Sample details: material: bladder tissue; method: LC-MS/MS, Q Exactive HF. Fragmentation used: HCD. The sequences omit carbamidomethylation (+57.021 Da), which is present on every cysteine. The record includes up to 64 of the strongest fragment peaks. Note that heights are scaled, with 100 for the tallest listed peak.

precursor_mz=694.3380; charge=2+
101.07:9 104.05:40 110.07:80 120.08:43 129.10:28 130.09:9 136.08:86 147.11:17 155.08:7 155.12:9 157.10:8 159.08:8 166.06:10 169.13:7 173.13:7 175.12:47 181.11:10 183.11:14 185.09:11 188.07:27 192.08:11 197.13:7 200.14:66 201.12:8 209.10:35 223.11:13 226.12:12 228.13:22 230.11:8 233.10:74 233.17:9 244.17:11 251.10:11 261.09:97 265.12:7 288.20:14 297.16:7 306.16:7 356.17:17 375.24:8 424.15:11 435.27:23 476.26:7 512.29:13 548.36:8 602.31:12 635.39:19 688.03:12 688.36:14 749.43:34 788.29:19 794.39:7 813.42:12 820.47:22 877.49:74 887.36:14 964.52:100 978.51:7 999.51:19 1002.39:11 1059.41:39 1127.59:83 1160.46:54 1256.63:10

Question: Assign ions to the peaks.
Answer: 175.12 is y1 +R; 288.20 is y2 +L; 435.27 is y3 +F; 548.36 is y4 +I; 635.39 is y5 +S; 749.43 is y6 +N; 820.47 is y7 +A; 877.49 is y8 +G; 964.52 is y9 +S; 1127.59 is y10 +Y; 1256.63 is y11 +E; 261.09 is b2 +ME; 424.15 is b3 +Y; 233.10 is a2; 173.13 is int. SI-CO; 183.11 is int. SI-H2O; 201.12 is int. SI; 223.11 is int. YS-CO; 251.10 is int. YS; 104.05 is imm M; 120.08 is imm F; 136.08 is imm Y

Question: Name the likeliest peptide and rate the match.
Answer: MEYSGANSIFLR (almost certain, 99%)

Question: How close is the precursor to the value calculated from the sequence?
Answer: Error +0.9 ppm vs. calculated m/z 694.3374.

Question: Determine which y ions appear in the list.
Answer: y1, y2, y3, y4, y5, y6, y7, y8, y9, y10 and y11.

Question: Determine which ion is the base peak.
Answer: Peak at m/z 964.52, assigned y9: the last 9 residues (SGANSIFLR), charge 1+.